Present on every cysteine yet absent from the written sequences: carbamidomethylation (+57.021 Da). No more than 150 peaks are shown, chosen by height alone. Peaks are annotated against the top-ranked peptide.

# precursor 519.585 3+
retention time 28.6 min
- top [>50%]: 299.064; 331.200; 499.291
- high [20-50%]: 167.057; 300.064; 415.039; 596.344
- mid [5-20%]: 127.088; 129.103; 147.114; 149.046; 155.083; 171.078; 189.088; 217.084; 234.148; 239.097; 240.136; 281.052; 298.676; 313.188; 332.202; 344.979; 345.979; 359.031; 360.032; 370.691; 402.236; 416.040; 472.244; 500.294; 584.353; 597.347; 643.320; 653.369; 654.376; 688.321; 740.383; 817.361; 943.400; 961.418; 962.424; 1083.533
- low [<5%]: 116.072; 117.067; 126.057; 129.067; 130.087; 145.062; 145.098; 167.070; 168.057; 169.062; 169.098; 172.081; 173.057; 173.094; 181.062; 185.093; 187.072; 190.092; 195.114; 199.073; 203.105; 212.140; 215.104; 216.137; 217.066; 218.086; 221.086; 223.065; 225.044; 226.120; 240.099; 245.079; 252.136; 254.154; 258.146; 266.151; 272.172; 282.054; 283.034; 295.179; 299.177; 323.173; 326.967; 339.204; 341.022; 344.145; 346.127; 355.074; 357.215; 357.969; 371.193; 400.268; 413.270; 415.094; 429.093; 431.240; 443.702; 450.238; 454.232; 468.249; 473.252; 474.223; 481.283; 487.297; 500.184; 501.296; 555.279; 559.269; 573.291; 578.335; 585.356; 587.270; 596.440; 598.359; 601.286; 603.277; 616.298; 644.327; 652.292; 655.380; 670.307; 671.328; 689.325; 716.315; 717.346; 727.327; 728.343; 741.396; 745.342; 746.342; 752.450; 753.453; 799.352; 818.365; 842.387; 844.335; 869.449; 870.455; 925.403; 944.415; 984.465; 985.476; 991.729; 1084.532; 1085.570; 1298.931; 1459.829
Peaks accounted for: y1 +K at 147.114, y2 +S at 234.148, y3 +P at 331.200, y4 +A at 402.236, y5 +P at 499.291, y6 +P at 596.344, y6^2 at 298.676, y7 +G at 653.369, y9 +ES at 869.449, y10 +D at 984.465, y11 +V at 1083.533, b2 +TD at 217.084, b3 +E at 346.127, b4 +K at 474.223, b5 +V at 573.291, b6 +D at 688.321, b7 +E at 817.361, b9 +SG at 961.418, y1-H2O at 129.103, y1-NH3 at 130.087, y2-H2O at 216.137, y3-H2O at 313.188, y5-H2O at 481.283, y6-H2O at 578.335, b2-H2O at 199.073, b5-H2O at 555.279, b6-H2O at 670.307, b7-H2O at 799.352, b9-H2O at 943.400, a2 at 189.088, int(SG-CO) at 117.067, int(GP-CO) at 127.088, int(SG) at 145.062, int(GP) at 155.083, int(PA) at 169.098, int(PS) at 185.093, int(PP) at 195.114, int(VD) at 215.104, int(EK-H2O) at 240.136, int(DE) at 245.079, int(GPP) at 252.136, int(EK) at 258.146, int(PPA) at 266.151, int(GPPA) at 323.173, int(EKV-H2O) at 339.204, int(VDE) at 344.145, int(EKV) at 357.215, int(PPAPS) at 450.238, int(DEKV) at 472.244, a2 M+1 at 190.092, b2 M+1 at 218.086, y6^2 M+1 at 299.177, y3 M+1 at 332.202, int(DEKV) M+1 at 473.252, y5 M+1 at 500.294, y5 M+2 at 501.296, y6 M+1 at 597.347, y7 M+1 at 654.376, y7 M+2 at 655.380, b6 M+1 at 689.325, b7 M+1 at 818.365, y9 M+1 at 870.455, b9 M+1 at 962.424, y10 M+1 at 985.476, y11 M+1 at 1084.532
Best candidate: TDEKVDESGPPAPSK - 0.99
Modifications: none | Formula: C65H105N17O27 | Share of listed intensity explained: 49% | Order taken from the database: T1-D2

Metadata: Species: Homo sapiens. The peptides result from digestion with trypsin. How were the ions fragmented? By HCD.